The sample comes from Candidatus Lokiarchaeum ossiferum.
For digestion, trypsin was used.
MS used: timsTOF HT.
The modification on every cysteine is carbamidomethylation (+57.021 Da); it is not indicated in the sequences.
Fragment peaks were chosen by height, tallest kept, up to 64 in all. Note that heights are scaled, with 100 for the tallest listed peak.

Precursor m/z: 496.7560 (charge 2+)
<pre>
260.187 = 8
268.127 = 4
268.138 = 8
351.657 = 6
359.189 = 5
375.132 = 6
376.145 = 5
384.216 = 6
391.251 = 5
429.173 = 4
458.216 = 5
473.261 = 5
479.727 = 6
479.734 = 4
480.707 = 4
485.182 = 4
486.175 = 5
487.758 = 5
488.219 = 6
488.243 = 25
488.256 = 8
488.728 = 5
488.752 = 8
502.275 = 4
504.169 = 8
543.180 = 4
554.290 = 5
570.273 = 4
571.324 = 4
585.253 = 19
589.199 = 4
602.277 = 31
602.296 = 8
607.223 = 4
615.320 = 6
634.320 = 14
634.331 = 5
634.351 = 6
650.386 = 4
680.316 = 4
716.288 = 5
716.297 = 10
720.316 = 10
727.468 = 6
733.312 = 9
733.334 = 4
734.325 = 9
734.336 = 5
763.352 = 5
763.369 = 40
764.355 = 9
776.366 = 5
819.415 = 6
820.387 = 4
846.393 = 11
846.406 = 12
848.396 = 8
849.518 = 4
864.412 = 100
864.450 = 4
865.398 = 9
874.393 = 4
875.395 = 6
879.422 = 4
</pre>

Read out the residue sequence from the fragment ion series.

The 2+ precursor at m/z 496.7560 corresponds to a neutral mass of 991.497 Da.

Stepping through the y ions from the C-terminus, beginning from water plus a proton (19.018):
y 634.320: +615.302 = unidentified residues
y 763.369: +129.049 = E
y 864.412: +101.043 = T
From the last y ion up to MH+: 128.09 = K

The b ions, taken from the N-terminus, build up from a proton (1.007):
b 359.189: +358.182 = unidentified residues
b 602.277: +243.088 = maybe D + Q, or E + N, or G + W; order not shown
b 733.312: +131.035 = M
b 846.406: +113.094 = L/I
Subtracting water and the last b ion from MH+: 128.09 = K

These steps get as far as KTE[243.088 Da]MLK, leaving the gaps open. L is written for L/I.

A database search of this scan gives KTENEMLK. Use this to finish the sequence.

NE accounts for the 243.088 gap (calc. 243.086).
The peptide's calculated mass is 991.501 Da.

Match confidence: 99%
Ions assigned: 359.189 = b3; 375.132 = int(NEM); 487.758 = parent-H2O++; 488.219 = int(NEML); 488.243 = parent-NH3++; 502.275 = y4-H2O; 585.253 = b5-NH3; 602.277 = b5; 634.320 = y5; 716.288 = b6-NH3; 733.312 = b6; 763.369 = y6; 846.406 = b7; 864.412 = y7